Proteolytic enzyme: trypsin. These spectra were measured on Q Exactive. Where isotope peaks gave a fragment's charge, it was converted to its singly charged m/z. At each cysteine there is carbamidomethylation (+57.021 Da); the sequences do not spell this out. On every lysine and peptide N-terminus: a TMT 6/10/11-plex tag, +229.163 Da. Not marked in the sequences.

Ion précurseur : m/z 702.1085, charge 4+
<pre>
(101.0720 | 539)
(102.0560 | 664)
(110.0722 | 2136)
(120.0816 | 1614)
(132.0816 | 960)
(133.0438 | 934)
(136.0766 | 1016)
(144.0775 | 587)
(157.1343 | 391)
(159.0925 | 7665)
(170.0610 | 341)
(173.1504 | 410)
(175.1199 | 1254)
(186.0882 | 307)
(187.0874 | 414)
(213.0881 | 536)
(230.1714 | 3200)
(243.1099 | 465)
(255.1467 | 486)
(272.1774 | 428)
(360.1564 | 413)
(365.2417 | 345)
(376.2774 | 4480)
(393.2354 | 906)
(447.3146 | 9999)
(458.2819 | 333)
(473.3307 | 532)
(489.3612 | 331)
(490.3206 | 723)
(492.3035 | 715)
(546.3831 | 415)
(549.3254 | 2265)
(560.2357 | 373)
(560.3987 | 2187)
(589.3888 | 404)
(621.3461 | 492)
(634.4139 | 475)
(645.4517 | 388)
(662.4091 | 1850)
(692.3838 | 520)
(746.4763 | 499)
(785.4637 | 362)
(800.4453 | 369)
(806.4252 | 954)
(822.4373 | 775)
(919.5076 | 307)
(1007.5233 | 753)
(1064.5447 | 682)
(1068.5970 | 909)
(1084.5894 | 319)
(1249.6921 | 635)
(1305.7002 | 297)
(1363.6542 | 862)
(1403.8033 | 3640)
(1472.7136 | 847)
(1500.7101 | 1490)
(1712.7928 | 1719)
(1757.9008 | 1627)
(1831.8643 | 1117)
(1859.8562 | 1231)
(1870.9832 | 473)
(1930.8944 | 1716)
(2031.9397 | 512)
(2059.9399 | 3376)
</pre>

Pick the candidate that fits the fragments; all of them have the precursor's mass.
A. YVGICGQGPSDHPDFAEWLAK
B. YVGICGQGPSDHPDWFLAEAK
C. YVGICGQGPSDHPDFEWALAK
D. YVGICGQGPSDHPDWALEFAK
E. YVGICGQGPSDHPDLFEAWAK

YVGICGQGPSDHPDFAEWLAK, listed as A. Totals of matched b and y ions: 18 for A, 13 for B, 15 for C, 13 for D and 13 for E.

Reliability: near certain
Fragment assignments:
376.2774	y1
447.3146	y2
560.3987	y3
746.4763	y4
1305.7002	y9
393.2354	b1
492.3035	b2
549.3254	b3
662.4091	b4
822.4373	b5
1007.5233	b7
1064.5447	b8
1363.6542	b11
1500.7101	b12
1712.7928	b14
1859.8562	b15
1930.8944	b16
2059.9399	b17
365.2417	a1
634.4139	a4
1472.7136	a12
1831.8643	a15
2031.9397	a17
186.0882	int. GQ
213.0881	int. PD
243.1099	int. GQG
360.1564	int. PDF
560.2357	int. PDFAE
101.0720	imm(Q)
102.0560	imm(E)
110.0722	imm(H)
120.0816	imm(F)
133.0438	imm(C(cam))
136.0766	imm(Y)
159.0925	imm(W)
230.1714	tag ion